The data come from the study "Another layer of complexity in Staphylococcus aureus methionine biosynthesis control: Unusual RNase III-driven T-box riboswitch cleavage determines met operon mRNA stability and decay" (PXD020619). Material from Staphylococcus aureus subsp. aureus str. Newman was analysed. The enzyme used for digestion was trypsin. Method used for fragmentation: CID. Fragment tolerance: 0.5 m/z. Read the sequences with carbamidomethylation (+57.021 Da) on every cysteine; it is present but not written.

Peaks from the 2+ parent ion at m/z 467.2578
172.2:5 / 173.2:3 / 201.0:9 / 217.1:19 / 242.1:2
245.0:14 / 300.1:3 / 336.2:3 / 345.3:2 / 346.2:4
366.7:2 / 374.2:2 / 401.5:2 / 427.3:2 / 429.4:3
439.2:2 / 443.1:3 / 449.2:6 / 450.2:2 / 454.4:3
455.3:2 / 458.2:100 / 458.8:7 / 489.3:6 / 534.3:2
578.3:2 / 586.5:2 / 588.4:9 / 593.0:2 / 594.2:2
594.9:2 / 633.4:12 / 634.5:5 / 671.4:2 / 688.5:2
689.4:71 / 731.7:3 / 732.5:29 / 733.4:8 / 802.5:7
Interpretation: MLTVDQVK - 0.99
Elemental formula: C40H72N10O13S
Cleavages seen: 4 of 7
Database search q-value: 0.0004
From protein: Iron-sulfur cluster carrier protein (NWMN_2067, A0A0H3K9T9)
Organism: Staphylococcus aureus
Observed mass: 932.501 Da
Peak annotations: prec-18^2+ (458.2); y6 (689.4); a2 (217.1); b2 or y4^2+ (245.0); y5 (588.4); y7 (802.5); y4 (489.3); b3 (346.2); b4-18 (427.3)